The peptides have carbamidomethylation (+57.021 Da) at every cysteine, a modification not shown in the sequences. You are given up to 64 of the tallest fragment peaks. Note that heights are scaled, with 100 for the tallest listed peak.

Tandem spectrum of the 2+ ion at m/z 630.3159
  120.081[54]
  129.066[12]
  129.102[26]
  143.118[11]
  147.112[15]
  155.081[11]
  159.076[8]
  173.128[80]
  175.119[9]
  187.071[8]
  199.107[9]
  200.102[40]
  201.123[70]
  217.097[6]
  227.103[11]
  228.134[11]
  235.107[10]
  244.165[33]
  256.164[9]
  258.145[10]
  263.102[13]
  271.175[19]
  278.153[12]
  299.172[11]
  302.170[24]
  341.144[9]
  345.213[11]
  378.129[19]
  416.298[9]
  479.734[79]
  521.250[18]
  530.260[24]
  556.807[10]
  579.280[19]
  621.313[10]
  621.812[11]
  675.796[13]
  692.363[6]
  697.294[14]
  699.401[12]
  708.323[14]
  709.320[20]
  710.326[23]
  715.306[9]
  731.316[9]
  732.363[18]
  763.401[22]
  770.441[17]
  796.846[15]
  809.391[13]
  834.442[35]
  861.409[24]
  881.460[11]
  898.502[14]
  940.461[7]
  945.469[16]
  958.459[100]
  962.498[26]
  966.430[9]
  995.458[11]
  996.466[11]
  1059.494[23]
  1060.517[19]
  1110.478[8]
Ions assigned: 958.459 y8, 173.128 a2, 479.734 y8²⁺, 201.123 b2, 244.165 y2, 129.102 y1-H2O, 530.260 y9²⁺, 861.409 y7, 302.170 b3, 732.363 y6, 521.250 y9-H2O²⁺, 147.112 y1, 621.812 p-H2O²⁺ iso1, 227.103 int PE, 345.213 y3, 621.313 p-H2O²⁺, 199.107 int TP, 341.144 int PEN, 715.306 int PENSWT, 940.461 y8-H2O
Best match: SLTPENSWTPK
Match probability: 0.99
Mods: none
Chemical formula: C56H86N14O19
Precursor mass error: -1.7 ppm
Protein: CD109 antigen (CD109, Q6YHK3)
Measured neutral mass: 1258.617 Da
Order not shown by the fragments: S1-L2, N6-W8

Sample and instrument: The biological material was derived from Homo sapiens. Precursor fragmentation: HCD.